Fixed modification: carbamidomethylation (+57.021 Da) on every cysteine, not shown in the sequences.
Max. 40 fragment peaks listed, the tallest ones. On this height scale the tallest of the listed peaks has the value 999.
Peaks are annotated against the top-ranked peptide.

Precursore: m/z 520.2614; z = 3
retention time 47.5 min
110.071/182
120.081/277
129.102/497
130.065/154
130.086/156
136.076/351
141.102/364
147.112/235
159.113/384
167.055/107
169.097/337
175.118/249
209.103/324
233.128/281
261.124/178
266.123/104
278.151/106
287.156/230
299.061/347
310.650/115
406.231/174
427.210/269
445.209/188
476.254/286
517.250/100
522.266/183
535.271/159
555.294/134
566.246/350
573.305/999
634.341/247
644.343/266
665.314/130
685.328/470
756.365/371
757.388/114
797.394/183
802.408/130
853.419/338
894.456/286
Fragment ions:
m/z 147.11: y1 +K
m/z 406.23: y4 +TSA
m/z 535.27: y5 +E
m/z 634.34: y6 +V
m/z 797.39: y7 +Y
m/z 894.46: y8 +P
m/z 209.10: b2 +AH
m/z 266.12: b3 +G
m/z 566.25: b5 +WN
m/z 665.31: b6 +V
m/z 129.10: y1-H2O
m/z 130.09: y1-NH3
m/z 110.07: immonium H
m/z 136.08: immonium Y
Shortlist:
#1 AHGWNVPYVETSAK 0.99
Mods: none
Monoisotopic mass: 1557.7576 Da
Bond coverage: 9 of 13
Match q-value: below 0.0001
Source protein: small monomeric GTPase (DPMN_059928, A0A9D4C4B5)
Position in protein: 145-158
Organism: Dreissena polymorpha
Neutral mass: 1557.762 Da
Stretches of unproven order: A1-H2, W4-N5, T11-A13
Probable co-eluting peptide: MQKEITALAPPTMK/3 at m/z 520.28, with y2 278.15, y4 476.25, y5 573.31, y6 644.34, b7 802.41

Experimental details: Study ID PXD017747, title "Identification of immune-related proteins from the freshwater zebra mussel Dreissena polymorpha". The sample was obtained from Dreissena polymorpha. Enzyme used for proteolysis: trypsin. Instrument for these spectra: Q Exactive HF.